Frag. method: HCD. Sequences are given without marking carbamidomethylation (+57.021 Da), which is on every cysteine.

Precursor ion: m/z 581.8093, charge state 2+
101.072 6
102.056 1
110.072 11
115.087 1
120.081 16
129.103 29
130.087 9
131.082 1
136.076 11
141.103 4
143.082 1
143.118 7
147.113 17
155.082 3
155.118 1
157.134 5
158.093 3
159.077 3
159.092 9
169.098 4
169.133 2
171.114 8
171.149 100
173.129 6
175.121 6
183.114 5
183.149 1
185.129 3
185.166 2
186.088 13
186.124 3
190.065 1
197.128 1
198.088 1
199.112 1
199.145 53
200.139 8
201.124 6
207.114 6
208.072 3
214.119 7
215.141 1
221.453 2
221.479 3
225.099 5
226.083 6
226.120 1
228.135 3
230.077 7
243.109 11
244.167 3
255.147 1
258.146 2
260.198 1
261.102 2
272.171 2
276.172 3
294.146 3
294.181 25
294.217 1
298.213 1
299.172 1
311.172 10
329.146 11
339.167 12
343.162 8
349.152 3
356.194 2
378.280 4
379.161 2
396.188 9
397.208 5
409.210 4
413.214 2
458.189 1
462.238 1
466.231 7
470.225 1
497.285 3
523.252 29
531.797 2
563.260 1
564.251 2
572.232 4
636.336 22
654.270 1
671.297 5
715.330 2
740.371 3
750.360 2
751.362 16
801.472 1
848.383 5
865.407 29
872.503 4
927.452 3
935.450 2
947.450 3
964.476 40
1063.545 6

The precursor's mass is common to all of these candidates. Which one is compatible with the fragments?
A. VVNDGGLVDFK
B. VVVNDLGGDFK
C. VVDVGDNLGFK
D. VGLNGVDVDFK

Candidate B: VVVNDLGGDFK. Series b and y, matched ions: 6 for A, 12 for B, 5 for C and 4 for D.

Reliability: secure
Fragment annotation:
171.149,a2+
199.145,b2+
964.476,y9+
865.407,y8+
523.252,y5+
129.103,y1-H2O+
294.181,y2+
636.336,y6+
147.113,y1+
120.081,imm F
751.362,y7+
329.146,internal VND
130.087,y1-NH3+
343.162,internal NDL
171.114,internal LG
230.077,internal ND
466.231,y4+
214.119,internal VN
143.118,internal LG-CO
1063.545,y10+
848.383,y8-NH3+
409.210,y3+
947.450,y9-NH3+
186.124,internal VN-CO
228.135,internal LGG
276.172,y2-H2O+
298.213,b3+